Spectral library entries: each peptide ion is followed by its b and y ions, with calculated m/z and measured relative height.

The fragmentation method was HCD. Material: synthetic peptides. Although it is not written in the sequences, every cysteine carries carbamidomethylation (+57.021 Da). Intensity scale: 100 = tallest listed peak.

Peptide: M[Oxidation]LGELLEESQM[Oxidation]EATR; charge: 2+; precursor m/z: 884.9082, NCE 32
- 261.1267 (100) b2
- 1096.4575 (79) y9
- 447.1908 (75) b4
- 1209.5416 (70) y10
- 967.4149 (52) y8
- 838.3723 (45) y7
- 1146.5347 (33) b10
- 1322.6256 (33) y11
- 560.2748 (29) b5
- 318.1482 (27) b3
- 1508.6897 (24) y13
- 347.2037 (21) y3
- 175.1190 (19) y1
- 476.2463 (17) y4
- 276.1666 (15) y2
- 623.2817 (14) y5
- 751.3403 (11) y6
- 1451.6682 (8) y12
- 673.3589 (7) b6
- 802.4015 (5) b7
- 605.2744 (3) y10²⁺
- 931.4441 (3) b8
- 661.8165 (2) y11²⁺
- 811.3905 (2) y14²⁺

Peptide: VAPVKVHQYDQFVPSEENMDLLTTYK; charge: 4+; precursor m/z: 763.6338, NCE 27
- 756.4039 (100) b13²⁺
- 853.4666 (100) y7
- 706.8697 (91) b12²⁺
- 512.2715 (52) y4
- 625.3555 (48) y5
- 770.8636 (46) y13²⁺
- 738.4396 (42) y6
- 1098.5499 (42) y9
- 633.3355 (41) b11²⁺
- 984.5070 (41) y8
- 411.2238 (25) y3
- 1511.8005 (25) b13
- 977.4889 (23) b17²⁺
- 912.9676 (22) b16²⁺
- 1034.5104 (21) b18²⁺
- 171.1128 (19) b2
- 310.1761 (19) y2
- 147.1128 (14) y1
- 1157.5441 (14) b20²⁺
- 1540.7200 (12) y13
- 1227.5925 (10) y10
- 1137.6051 (7) b10
- 268.1656 (6) b3
- 722.3372 (6) y12²⁺
- 733.6895 (6) b19³⁺
- 1412.7321 (6) b12
- 492.7572 (5) y8²⁺
- 549.7786 (5) y9²⁺
- 848.4463 (5) b15²⁺
- 1214.0861 (5) b21²⁺
- 1443.6672 (5) y12
- 367.2340 (4) b4
- 614.2999 (4) y10²⁺
- 731.4563 (4) b7
- 1356.6351 (4) y11

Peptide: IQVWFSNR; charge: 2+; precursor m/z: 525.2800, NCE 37
- 808.4100 (100) y6
- 709.3416 (93) y5
- 242.1499 (76) b2
- 523.2623 (40) y4
- 175.1190 (35) y1
- 376.1939 (21) y3
- 936.4686 (13) y7